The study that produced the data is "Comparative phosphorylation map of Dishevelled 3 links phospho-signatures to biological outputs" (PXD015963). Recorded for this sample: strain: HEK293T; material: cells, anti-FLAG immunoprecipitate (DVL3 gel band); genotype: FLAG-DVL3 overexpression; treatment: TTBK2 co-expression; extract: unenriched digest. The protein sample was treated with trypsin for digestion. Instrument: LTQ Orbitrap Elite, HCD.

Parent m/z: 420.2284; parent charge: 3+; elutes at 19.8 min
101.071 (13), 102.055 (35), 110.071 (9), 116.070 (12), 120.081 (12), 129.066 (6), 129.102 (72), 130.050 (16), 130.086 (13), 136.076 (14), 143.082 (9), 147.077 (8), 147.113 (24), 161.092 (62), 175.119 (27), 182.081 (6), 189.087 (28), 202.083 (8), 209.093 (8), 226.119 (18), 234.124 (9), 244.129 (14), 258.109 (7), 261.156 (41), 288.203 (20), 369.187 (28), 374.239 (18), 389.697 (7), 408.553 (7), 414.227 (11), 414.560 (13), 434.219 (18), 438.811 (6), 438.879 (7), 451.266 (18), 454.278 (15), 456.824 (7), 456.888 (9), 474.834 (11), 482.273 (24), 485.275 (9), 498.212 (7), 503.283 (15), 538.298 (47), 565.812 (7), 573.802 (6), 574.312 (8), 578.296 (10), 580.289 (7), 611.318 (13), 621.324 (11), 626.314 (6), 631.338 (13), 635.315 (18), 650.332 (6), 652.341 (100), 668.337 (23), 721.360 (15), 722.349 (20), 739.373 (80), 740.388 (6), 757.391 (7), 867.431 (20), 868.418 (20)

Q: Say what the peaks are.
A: y1 +K (147.113) | y2 +N (261.156) | y3 +I (374.239) | y4 +E (503.283) | y6 +GA (631.338) | y10++ (565.812) | y1-H2O (129.102) | y1-NH3 (130.086) | y2-NH3 (244.129) | y4-H2O (485.275) | b3-NH3 (369.187) | b4-NH3 (482.273) | b5-NH3 (611.318) | b6-NH3 (668.337) | b7-NH3 (739.373) | b8-H2O (867.431) | b8-NH3 (868.418) | b8-H2O++ (434.219) | a1 (101.071) | p-H2O+++ (414.227) | internal EGA (258.109) | immonium E (102.055) | p-H2O+++ isotope (414.560)

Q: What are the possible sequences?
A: QTRLEGAEINK (0.99)

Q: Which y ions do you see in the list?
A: y1, y2, y3, y4, y6 and y10.